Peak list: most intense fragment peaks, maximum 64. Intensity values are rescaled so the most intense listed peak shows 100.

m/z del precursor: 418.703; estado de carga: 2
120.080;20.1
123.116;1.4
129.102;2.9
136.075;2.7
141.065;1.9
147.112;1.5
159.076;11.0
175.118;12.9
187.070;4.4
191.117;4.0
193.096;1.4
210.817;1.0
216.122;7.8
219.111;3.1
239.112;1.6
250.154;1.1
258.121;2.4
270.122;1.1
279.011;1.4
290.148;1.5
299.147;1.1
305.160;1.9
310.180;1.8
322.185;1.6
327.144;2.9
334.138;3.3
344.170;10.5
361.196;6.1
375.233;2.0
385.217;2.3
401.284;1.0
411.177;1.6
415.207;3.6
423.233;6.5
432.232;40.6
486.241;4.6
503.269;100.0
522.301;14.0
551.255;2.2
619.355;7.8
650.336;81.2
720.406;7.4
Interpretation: DAFAAWR
Probability correct: 99%
Alternative assignments: n/a
PTMs: none
Elemental formula: C39H53N11O10
Matched intensity: 79%
Measured neutral mass: 835.391 Da
Order not shown by the fragments: D1-A2
Annotated peaks: 120.080 is imm F; 159.076 is a2; 175.118 is y1; 187.070 is b2; 191.117 is AF-CO internal; 219.111 is AF internal; 258.121 is AW internal; 290.148 is AFA internal; 334.138 is b3; 344.170 is y2-NH3; 361.196 is y2; 415.207 is y3-NH3; 432.232 is y3; 486.241 is y4-NH3; 503.269 is y4; 650.336 is y5

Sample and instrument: The biological source of the sample is Polytomella sp. SAG 198.80. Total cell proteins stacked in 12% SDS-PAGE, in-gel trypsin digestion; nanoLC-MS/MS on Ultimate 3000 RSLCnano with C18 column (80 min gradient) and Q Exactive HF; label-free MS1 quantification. Conditions of this sample: strain: SAG 198.80; material: cells; medium: HAP medium with acetate (1 gC/L); time: exponential growth phase. Digestion: trypsin. MS/MS acquired on Q Exactive HF.